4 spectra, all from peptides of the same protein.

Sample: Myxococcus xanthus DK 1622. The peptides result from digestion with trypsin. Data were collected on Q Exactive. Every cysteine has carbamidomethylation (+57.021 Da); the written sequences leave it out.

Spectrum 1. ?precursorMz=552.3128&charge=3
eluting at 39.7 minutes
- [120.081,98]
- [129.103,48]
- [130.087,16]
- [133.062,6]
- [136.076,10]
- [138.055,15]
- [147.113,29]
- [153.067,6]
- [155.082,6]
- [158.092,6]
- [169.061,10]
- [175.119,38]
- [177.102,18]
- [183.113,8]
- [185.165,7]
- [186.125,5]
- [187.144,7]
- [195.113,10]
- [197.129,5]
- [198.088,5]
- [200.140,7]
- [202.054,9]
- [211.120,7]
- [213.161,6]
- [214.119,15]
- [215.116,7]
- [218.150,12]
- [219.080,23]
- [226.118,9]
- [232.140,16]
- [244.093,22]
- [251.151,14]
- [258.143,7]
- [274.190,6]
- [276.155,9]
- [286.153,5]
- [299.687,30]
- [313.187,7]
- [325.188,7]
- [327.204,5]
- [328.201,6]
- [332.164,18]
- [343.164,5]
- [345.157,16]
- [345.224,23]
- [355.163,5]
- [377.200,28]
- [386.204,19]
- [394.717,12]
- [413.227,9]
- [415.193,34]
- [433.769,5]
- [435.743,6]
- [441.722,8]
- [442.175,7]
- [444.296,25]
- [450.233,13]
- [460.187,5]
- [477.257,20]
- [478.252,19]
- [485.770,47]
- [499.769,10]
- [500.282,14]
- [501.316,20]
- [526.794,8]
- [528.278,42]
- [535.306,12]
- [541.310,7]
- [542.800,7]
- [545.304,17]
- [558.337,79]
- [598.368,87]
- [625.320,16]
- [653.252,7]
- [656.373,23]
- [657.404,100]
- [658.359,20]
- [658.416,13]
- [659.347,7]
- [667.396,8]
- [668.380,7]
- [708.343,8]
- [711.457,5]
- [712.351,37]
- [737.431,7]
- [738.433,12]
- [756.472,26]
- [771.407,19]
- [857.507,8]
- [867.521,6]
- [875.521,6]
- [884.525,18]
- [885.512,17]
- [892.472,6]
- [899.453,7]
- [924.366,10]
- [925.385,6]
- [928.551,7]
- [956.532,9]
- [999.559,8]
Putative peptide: REEIKDQVVNVIGR [99%]
Ions assigned: 158.092 = y1-NH3+, 175.119 = y1+, 215.116 = y2-NH3+, 232.140 = y2+, 286.153 = b2+, 313.187 = internal-VVN, 327.204 = internal-QVV, 328.201 = y3-NH3+, 343.164 = internal-DQV, 345.224 = y3+, 377.200 = b6-H2O++, 386.204 = b6++, 415.193 = b3+, 441.722 = b7-NH3++, 444.296 = y4+, 450.233 = b7++, 499.769 = b8++, 500.282 = y9++, 528.278 = b4+, 541.310 = y5-NH3+, 558.337 = y5+, 656.373 = b5+, 657.404 = y6+, 756.472 = y7+, 771.407 = b6+, 884.525 = y8+, 899.453 = b7+, 999.559 = y9+
Another precursor seems to contribute: EGGFSFTTEK, charge 2, m/z 551.76; its peaks: 147.113 = y1+, 244.093 = b3+, 276.155 = y2+, 478.252 = y4+, 625.320 = y5+, 712.351 = y6+

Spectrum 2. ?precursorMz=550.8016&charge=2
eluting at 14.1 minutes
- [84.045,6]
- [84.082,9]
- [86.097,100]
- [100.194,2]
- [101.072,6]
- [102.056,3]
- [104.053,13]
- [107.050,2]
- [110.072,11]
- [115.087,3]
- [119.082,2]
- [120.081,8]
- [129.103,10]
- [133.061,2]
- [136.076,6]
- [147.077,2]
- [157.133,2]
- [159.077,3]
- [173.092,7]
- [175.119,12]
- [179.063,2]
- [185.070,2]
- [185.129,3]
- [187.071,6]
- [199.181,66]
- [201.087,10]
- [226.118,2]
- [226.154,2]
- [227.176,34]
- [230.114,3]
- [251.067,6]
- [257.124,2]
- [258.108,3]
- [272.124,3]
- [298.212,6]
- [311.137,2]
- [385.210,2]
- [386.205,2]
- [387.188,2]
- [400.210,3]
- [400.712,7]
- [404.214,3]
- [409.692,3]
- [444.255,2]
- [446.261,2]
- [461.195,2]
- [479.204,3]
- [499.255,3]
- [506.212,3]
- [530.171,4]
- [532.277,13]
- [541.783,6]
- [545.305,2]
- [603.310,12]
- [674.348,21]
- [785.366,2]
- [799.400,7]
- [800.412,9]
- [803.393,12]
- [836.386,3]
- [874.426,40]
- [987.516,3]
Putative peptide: LLAEAAGAQEK [99%]
Ions assigned: 84.045 = E-H2O immonium, 84.082 = K-NH3 immonium, 86.097 = L/I immonium, 101.072 = Q immonium, 102.056 = E immonium, 129.103 = y1-H2O+, 157.133 = internal-LA-CO, 173.092 = internal-AE-CO, 185.129 = internal-LA, 199.181 = a2+, 201.087 = internal-AE, 227.176 = b2+, 230.114 = internal-QE-CO, 257.124 = internal-GAQ, 258.108 = internal-QE, 272.124 = internal-AEA, 298.212 = b3+, 385.210 = internal-LAEA, 386.205 = y3-H2O+, 387.188 = y3-NH3+, 404.214 = y3+, 532.277 = y5+, 603.310 = y6+, 674.348 = y7+, 803.393 = y8+, 874.426 = y9+, 987.516 = y10+

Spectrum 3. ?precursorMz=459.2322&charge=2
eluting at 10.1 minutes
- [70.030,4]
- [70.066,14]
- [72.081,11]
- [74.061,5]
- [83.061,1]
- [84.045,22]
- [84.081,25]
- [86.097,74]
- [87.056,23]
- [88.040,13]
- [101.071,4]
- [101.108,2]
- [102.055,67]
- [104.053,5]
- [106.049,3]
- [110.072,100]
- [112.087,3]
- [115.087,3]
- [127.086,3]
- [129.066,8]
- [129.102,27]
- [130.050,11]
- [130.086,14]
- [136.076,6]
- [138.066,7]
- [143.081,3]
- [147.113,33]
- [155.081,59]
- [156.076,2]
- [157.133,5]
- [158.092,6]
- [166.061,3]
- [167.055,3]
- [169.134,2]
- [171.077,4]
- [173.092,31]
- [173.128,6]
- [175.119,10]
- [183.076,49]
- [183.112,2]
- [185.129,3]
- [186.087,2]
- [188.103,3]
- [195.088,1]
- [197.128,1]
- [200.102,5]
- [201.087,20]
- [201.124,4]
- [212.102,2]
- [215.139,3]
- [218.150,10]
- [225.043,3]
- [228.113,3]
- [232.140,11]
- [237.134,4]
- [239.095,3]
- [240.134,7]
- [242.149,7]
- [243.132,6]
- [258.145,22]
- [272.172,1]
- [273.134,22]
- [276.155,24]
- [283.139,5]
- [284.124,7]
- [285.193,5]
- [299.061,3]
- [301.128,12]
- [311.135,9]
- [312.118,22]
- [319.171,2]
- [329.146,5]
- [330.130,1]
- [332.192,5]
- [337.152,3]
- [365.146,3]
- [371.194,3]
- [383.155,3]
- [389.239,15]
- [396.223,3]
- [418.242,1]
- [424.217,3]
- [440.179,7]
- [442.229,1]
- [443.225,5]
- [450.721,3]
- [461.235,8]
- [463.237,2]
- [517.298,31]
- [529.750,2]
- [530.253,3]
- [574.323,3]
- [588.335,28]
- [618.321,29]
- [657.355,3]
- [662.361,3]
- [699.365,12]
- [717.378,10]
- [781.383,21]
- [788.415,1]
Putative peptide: EAEAGAIEK [99%]
Ions assigned: 84.045 = E-H2O immonium, 84.081 = K-NH3 immonium, 86.097 = L/I immonium, 101.071 = internal-AG-CO, 101.108 = K immonium, 102.055 = a1+, 129.066 = internal-AG, 129.102 = y1-H2O+, 130.086 = y1-NH3+, 147.113 = y1+, 157.133 = internal-AI-CO, 173.092 = a2+, 183.076 = b2-H2O+, 185.129 = internal-AI, 200.102 = internal-AGA, 201.087 = b2+, 215.139 = internal-IE-CO, 242.149 = internal-GAI, 243.132 = internal-IE, 258.145 = y2-H2O+, 276.155 = y2+, 312.118 = b3-H2O+, 329.146 = internal-AEAG, 330.130 = b3+, 371.194 = internal-GAIE, 383.155 = b4-H2O+, 389.239 = y3+, 440.179 = b5-H2O+, 450.721 = precursor-NH3++, 517.298 = y5+, 588.335 = y6+, 699.365 = y7-H2O+, 717.378 = y7+, 788.415 = y8+

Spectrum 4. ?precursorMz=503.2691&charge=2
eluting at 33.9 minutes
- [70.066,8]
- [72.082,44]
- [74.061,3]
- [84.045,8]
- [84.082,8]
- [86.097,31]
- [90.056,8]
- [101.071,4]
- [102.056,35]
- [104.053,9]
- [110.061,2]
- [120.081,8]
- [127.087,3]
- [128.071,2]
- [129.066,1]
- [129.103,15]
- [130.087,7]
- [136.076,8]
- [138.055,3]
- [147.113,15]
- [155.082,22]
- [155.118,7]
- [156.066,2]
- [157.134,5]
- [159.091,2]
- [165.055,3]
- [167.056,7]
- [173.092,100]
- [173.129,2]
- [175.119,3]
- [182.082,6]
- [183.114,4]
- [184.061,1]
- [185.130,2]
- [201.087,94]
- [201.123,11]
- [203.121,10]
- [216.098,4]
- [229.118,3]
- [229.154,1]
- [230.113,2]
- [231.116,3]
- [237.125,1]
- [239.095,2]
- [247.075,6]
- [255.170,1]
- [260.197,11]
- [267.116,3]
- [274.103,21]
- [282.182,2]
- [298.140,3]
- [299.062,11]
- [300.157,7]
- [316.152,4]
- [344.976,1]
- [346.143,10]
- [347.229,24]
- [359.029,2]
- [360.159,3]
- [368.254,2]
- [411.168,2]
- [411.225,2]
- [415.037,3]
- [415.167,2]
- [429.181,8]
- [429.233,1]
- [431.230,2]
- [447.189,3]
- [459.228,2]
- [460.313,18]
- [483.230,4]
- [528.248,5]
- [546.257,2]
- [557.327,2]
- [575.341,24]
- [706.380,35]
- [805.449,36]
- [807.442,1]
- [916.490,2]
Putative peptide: AEVMDISLK [99%]
Ions assigned: 72.082 = V immonium, 84.045 = E-H2O immonium, 84.082 = K-NH3 immonium, 86.097 = L/I immonium, 102.056 = E immonium, 104.053 = M immonium, 129.103 = y1-H2O+, 130.087 = y1-NH3+, 147.113 = y1+, 173.092 = a2+, 173.129 = internal-IS-CO, 183.114 = internal-IS-H2O, 201.087 = b2+, 201.123 = internal-IS, 203.121 = internal-VM-CO, 229.118 = internal-EV, 231.116 = internal-VM, 247.075 = internal-MD, 260.197 = y2+, 298.140 = internal-DIS-H2O, 300.157 = b3+, 316.152 = internal-DIS, 346.143 = internal-VMD, 347.229 = y3+, 360.159 = internal-EVM, 429.233 = internal-DISL, 447.189 = internal-MDIS, 459.228 = internal-VMDI, 460.313 = y4+, 557.327 = y5-H2O+, 575.341 = y5+, 706.380 = y6+, 805.449 = y7+, 916.490 = y8-H2O+

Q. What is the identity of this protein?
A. Inner membrane protein YqiK (MXAN_3571, Q1D6G2).

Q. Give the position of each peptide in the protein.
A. AEVMDISLK (64-72), REEIKDQVVNVIGR (155-168), EAEAGAIEK (480-488), LLAEAAGAQEK (501-511).

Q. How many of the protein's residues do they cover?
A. 6% of the protein: 43 of 722 residues.